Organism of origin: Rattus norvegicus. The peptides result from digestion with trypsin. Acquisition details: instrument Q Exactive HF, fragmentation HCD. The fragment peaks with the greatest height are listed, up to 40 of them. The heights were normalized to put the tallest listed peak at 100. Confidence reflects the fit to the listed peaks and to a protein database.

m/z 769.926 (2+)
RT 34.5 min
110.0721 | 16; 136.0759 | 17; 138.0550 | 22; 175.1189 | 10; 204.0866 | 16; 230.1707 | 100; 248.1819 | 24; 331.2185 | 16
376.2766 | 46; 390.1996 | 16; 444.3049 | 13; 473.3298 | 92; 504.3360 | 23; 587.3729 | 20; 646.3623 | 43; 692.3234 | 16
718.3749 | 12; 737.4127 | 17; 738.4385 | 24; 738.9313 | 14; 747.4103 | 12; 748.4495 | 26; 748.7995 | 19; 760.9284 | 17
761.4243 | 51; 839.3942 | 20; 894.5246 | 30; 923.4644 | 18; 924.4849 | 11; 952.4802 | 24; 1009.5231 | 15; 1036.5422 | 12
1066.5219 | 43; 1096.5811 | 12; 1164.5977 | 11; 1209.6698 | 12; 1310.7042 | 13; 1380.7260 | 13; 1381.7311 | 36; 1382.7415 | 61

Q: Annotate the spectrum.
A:
m/z 230.1707: cleaved tag
m/z 376.2766: y1
m/z 390.1996: b1
m/z 473.3298: y2
m/z 587.3729: y3
m/z 692.3234: b4
m/z 839.3942: b5
m/z 924.4849: a6
m/z 952.4802: b6
m/z 1066.5219: b7

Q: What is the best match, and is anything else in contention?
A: [TMT6plex]-C[Carbamidomethyl]TSNFLNPK[TMT6plex]
Certainty: 99%

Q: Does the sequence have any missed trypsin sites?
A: The peptide contains none.

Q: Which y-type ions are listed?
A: y1, y2 and y3.

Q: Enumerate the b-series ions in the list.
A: b1, b4, b5, b6 and b7.

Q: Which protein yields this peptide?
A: Sortilin (Sort1, O54861), residues 738 to 746.